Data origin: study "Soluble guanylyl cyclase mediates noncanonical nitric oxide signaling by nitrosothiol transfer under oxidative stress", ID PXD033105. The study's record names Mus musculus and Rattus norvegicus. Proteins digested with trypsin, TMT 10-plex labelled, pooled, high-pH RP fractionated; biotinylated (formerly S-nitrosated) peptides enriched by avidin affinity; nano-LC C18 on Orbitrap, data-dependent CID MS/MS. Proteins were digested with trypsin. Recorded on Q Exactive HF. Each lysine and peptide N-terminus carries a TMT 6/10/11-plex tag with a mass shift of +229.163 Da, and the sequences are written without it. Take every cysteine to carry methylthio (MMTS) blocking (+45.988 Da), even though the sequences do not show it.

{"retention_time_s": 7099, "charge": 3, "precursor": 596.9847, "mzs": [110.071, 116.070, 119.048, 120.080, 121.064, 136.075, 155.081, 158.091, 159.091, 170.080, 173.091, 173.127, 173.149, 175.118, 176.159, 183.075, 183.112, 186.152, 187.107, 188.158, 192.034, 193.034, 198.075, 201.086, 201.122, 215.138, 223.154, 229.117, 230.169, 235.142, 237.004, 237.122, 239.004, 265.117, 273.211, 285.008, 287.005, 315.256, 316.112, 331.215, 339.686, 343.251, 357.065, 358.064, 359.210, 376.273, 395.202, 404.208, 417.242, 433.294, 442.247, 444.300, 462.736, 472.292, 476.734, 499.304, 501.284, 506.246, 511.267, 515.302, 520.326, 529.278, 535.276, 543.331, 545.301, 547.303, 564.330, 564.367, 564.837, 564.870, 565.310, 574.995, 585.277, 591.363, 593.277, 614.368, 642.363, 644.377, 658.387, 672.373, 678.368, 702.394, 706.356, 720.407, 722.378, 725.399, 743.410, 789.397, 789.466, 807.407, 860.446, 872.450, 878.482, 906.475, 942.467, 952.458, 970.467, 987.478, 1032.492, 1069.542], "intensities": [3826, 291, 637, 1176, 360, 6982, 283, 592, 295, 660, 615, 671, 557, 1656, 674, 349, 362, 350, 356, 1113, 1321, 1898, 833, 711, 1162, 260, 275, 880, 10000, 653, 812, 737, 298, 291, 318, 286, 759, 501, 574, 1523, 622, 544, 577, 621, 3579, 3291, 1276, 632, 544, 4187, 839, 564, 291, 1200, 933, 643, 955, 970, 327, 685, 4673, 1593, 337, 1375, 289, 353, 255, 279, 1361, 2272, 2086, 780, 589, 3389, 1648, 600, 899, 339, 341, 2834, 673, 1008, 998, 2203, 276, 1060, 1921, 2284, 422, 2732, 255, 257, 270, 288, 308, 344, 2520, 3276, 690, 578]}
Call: EM[Oxidation]SITYVEASGK
Match probability: 0.99
Mods: oxidation on M2; Molecular formula: C72[13C]8H131N15[15N]2O26S; Error: -3.3 ppm; Matched intensity: 50%; Protein match: Tartrate-resistant acid phosphatase type 5 (Acp5, P29288); Protein positions: 303-314
Ion assignments: immonium Y 136.075, cleaved tag 230.169, a1 331.215, b1 359.210, y1 376.273, y2 433.294, b2-CH4SO 442.247, b2 506.246, y3 520.326, b3-CH4SO 529.278, y4 591.363, b3 593.277, b4-CH4SO 642.363, a4 678.368, y5-H2O 702.394, b4 706.356, y5 720.407, b5-CH4SO 743.410, b5-H2O 789.397, b5 807.407, b6-CH4SO 906.475, b6-H2O 952.458, b6 970.467, b7 1069.542